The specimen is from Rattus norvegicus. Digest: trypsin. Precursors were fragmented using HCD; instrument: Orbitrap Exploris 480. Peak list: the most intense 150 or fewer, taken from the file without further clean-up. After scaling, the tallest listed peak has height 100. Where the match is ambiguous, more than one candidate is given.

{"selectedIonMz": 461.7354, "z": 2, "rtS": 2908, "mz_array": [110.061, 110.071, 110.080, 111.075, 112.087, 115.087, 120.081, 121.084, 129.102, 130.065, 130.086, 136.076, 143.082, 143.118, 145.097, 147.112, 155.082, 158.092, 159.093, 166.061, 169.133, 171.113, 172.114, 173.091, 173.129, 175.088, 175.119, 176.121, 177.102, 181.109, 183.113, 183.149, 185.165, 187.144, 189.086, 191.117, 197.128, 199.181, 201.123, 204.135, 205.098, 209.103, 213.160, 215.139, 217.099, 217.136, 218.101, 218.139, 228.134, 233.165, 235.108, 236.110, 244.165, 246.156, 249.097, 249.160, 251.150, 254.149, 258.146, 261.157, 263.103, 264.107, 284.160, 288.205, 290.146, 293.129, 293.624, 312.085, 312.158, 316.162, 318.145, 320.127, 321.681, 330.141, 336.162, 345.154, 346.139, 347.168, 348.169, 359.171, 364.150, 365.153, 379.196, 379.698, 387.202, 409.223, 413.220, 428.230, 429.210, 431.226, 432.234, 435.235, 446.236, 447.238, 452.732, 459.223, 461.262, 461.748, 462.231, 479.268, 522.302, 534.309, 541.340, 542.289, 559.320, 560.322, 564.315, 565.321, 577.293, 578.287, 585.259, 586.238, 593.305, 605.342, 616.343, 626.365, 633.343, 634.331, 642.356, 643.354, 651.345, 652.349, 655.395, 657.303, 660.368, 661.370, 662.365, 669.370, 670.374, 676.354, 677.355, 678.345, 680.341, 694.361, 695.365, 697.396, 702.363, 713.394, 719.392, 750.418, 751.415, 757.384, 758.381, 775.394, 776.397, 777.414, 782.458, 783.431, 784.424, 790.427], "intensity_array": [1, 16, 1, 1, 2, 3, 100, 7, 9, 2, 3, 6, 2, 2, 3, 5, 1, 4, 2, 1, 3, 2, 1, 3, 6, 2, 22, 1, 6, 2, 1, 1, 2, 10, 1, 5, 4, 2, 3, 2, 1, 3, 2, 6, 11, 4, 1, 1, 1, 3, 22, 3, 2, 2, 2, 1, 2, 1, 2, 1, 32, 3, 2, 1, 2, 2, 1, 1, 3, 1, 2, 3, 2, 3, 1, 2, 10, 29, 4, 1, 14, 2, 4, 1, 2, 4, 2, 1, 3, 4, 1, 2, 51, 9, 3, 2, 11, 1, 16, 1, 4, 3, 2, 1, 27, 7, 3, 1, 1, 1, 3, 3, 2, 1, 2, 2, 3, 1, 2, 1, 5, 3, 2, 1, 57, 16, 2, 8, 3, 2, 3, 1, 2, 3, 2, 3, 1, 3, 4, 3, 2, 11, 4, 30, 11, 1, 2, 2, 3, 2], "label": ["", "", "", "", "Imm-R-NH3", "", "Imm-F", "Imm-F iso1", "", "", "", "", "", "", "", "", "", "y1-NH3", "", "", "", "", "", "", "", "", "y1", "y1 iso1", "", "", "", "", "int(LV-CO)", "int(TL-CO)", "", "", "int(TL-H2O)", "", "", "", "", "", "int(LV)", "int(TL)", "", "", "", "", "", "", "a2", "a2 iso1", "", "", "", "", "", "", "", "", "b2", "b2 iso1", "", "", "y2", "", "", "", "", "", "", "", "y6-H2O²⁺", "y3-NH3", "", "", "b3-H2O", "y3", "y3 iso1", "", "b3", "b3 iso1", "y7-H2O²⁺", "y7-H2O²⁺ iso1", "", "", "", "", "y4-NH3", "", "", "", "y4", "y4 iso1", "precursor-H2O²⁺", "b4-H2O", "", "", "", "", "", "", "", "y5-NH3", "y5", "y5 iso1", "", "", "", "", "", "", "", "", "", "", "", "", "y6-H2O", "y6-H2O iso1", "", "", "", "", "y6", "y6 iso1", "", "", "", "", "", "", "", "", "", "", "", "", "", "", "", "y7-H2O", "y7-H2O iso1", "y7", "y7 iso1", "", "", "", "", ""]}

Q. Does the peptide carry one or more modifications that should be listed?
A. No reportable modification.

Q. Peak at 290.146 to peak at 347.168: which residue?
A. gap=57.022; residue=glycine (G); residue mass=57.021

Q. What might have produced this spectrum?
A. FDTLVGDR
ID confidence: 99%

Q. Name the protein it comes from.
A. Phosphatidylcholine translocator ABCB4 (Abcb4, Q08201), residues 519 to 526.

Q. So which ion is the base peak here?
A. m/z 120.081: Imm-F, the immonium ion of phenylalanine.